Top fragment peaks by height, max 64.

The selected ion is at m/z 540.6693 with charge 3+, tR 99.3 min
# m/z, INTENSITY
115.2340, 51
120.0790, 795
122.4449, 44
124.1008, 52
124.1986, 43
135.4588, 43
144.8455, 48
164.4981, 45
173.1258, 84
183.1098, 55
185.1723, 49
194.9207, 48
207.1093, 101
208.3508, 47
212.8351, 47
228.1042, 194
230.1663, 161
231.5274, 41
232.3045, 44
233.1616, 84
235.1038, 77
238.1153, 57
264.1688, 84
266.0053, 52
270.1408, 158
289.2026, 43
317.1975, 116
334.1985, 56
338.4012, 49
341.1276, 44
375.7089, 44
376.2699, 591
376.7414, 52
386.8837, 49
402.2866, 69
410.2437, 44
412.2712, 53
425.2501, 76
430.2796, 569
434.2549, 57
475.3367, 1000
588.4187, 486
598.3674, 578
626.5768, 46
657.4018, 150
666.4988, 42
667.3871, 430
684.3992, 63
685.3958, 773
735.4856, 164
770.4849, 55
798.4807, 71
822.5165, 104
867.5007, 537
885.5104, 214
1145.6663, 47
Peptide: (tmt)-SLPASLSFLVK(tmt) 99%
Calculated mass: 1619.0064 Da; Precursor mass error: -12.5 ppm; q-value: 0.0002; Protein match: Protein scribble homolog (Scrib, Q80U72); Location: 165-175; Protein's organism: Mus musculus; Order not shown by the fragments: P3-A4
Annotation:
376.2699: y1
475.3367: y2
588.4187: y3
735.4856: y4
822.5165: y5
317.1975: b1
430.2796: b2
598.3674: b4
685.3958: b5
798.4807: b6
885.5104: b7
1145.6663: b9
412.2712: b2-H2O
667.3871: b5-H2O
867.5007: b7-H2O
289.2026: a1
402.2866: a2
657.4018: a5
770.4849: a6
207.1093: int. SF-CO
235.1038: int. SF
120.0790: F immonium
230.1663: cleaved tag

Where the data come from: The analysed material came from Mus musculus. Sample details: run type: fraction series; material: striatum; mixed conditions: vehicle + L-dopa and sitagliptin + L-dopa; fraction: fraction 11. The digest was prepared with trypsin. The mass spectrometer used was Orbitrap Exploris 240, with HCD as the fragmentation method.